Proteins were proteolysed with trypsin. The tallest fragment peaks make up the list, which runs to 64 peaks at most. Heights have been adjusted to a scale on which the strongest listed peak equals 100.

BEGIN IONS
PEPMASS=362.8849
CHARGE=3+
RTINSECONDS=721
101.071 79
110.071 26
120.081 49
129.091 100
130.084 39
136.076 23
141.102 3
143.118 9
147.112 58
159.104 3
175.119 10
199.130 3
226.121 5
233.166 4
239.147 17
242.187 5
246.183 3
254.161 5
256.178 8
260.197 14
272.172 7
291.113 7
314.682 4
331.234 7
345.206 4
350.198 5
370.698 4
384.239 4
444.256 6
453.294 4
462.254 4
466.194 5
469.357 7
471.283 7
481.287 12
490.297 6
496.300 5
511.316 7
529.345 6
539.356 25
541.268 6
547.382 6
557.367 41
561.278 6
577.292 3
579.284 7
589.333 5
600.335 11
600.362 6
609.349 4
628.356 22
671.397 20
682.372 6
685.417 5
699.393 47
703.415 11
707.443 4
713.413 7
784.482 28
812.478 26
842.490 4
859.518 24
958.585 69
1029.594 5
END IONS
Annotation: y1 at 147.112; y2 at 260.197; y3 at 331.234; y6 at 703.415; y7 at 859.518; y8 at 958.585; b4 at 384.239; b5 at 481.287; b6 at 609.349; y1-NH3 at 130.084; y2-H2O at 242.187; y5-NH3 at 589.333; y7-NH3 at 842.490; y8-NH3²⁺ at 471.283; a2 at 101.071; a5 at 453.294; int PQ at 226.121; int RP at 254.161; int VR at 256.178; imm. F at 120.081
ID: GAVRPQFALK
ID confidence: firm, 99%
Mods: none | Elemental formula: C50H83N15O12 | Explained intensity: 43% | Bonds covered: 8 of 9 | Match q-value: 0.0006 | Neutral mass: 1085.633 Da | Residues the ladder does not order: G1-A2